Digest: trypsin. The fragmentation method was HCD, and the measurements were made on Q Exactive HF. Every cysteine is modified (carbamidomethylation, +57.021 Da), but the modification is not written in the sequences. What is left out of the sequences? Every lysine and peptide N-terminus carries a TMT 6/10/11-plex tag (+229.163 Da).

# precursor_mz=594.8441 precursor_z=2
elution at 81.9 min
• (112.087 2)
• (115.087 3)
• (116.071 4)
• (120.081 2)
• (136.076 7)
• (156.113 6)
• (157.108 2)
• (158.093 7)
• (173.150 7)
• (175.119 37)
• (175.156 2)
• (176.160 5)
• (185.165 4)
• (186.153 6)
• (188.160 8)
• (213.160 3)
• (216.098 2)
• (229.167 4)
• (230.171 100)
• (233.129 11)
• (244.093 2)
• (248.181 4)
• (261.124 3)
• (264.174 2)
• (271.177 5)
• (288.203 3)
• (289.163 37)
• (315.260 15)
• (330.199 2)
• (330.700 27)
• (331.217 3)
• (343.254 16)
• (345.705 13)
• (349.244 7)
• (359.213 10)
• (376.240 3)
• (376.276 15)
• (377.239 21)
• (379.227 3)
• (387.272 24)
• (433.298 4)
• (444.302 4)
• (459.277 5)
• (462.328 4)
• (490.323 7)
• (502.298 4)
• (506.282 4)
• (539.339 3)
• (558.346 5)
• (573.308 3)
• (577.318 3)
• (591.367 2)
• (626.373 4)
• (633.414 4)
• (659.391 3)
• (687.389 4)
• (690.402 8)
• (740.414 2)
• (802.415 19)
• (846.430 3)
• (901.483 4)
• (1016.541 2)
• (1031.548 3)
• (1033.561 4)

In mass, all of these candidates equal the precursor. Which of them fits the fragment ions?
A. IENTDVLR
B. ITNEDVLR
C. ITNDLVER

Best fit: B
Count of matched b and y ions: 9 for A, 11 for B and 5 for C.

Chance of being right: 0.99
Fragment assignments:
imm R-NH3 112.09
y1-H2O 157.11
y1-NH3 158.09
y1 175.12
whole tag 230.17
y2-NH3 271.18
y2 288.20
a1 315.26
b1 343.25
y3 387.27
b2 444.30
y4 502.30
b3 558.35
a4 659.39
b4 687.39
b5 802.42
y7 846.43
b6 901.48